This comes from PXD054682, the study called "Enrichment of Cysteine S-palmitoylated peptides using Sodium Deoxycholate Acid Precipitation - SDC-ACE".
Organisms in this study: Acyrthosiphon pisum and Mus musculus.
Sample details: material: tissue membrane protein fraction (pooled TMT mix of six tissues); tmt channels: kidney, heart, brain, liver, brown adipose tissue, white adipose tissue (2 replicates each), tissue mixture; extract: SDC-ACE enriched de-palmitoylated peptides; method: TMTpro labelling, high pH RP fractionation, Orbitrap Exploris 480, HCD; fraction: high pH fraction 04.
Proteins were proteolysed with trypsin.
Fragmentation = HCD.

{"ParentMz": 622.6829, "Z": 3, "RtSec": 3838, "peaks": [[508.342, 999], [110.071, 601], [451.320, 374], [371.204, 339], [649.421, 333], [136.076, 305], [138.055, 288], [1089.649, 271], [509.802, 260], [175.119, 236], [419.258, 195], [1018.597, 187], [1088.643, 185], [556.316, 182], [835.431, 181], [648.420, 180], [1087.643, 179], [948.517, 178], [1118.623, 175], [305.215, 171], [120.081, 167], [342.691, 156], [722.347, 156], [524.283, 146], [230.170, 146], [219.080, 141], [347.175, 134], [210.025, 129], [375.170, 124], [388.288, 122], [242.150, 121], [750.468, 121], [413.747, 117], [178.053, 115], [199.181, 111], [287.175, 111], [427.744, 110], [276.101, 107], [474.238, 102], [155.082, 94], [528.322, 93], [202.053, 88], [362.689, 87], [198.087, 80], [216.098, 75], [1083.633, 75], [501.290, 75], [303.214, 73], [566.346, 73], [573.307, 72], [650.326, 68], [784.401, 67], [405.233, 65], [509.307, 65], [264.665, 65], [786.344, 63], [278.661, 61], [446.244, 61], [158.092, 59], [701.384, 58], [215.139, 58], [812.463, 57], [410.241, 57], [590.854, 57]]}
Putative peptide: AM[+15.9949]GVVVATGVNTEIGK[+304.2071]
Est. probability: 0.99
Mods: oxidation on M2 and a TMTpro tag on K16 | Formula: C74[13C]7H141N19[15N]2O26S | Monoisotopic mass: 1865.0253 Da | Precursor mass error: +0.8 ppm | Explained intensity: 27% | Cleavages seen: 8 of 15 | Organism: Mus musculus
Fragment ions: 451.320: y(1), 508.342: y(2), 750.468: y(4), 219.080: b(2), 276.101: b(3), 375.170: b(4), 474.238: b(5), 573.307: b(6), 155.082: b(2)-CH4SO, 410.241: b(5)-CH4SO, 509.307: b(6)-CH4SO, 784.401: b(9)-H2O, 347.175: a(4), 446.244: a(5), 305.215: intact tag